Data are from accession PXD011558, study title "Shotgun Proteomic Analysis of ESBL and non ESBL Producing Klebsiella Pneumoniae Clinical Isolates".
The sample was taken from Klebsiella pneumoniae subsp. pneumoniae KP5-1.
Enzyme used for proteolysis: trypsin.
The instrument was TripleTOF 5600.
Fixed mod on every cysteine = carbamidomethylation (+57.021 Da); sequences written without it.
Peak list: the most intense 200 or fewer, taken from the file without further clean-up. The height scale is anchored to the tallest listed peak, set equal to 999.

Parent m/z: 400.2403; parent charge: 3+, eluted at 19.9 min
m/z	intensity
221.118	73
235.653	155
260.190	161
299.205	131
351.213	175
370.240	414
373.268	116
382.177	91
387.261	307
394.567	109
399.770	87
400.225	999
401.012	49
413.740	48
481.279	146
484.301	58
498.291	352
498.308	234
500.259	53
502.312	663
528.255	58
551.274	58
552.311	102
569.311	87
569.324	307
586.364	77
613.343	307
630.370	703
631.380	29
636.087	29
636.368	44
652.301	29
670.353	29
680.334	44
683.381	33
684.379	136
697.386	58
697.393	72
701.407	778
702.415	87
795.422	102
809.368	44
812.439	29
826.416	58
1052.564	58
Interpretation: KAVAQAQELLK - 0.99
Modifications: none; Mass error: -7.5 ppm; Matched intensity: 64%; Cleavages seen: 8 of 10; Observed mass: 1197.699 Da
Peaks accounted for: 260.19 [y(2)] | 299.21 [b(3)] | 351.21 [y(6) 2+] | 370.24 [b(4)] | 373.27 [y(3)] | 394.57 [precursor-NH3 3+] | 413.74 [b(8) 2+] | 481.28 [b(5)-NH3] | 484.30 [y(4)-H2O] | 498.31 [b(5)] | 502.31 [y(4)] | 552.31 [b(6)-NH3] | 569.32 [b(6)] | 613.34 [y(5)-NH3] | 630.37 [y(5)] | 631.38 [y(5) 13C] | 683.38 [y(6)-H2O] | 684.38 [y(6)-NH3] | 697.39 [b(7)] | 701.41 [y(6)] | 702.42 [y(6) 13C] | 812.44 [y(7)-NH3] | 826.42 [b(8)] | 1052.56 [b(10)]